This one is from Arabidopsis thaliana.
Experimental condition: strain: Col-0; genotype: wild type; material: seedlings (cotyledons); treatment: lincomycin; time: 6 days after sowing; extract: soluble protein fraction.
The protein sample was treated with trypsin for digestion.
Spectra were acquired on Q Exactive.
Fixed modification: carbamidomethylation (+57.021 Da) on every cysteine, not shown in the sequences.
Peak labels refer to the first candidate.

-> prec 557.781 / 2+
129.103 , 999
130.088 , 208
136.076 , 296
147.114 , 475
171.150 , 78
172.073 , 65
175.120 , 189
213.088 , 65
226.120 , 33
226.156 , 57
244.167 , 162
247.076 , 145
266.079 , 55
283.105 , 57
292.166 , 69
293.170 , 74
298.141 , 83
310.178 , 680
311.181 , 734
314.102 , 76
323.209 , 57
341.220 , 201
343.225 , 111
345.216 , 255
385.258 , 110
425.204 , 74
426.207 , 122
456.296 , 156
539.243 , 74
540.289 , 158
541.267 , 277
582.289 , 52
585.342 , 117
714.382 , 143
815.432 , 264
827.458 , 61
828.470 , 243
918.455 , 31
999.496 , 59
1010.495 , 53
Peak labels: b2 (172.073), y1 (175.120), b3-NH3 (283.105), y5^2 (293.170), y3 (385.258), y4 (456.296), y5 (585.342), y6 (714.382), y7 (815.432)
Likeliest peptide: NGQTEEAPLR
Match confidence: almost certain
Formula: C45H75N15O18 | Intensity explained: 16% | Backbone bonds with an ion: 7 of 9 | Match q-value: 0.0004 | Measured neutral mass: 1113.547 Da | Residues the ladder does not order: N1-G2, P8-L9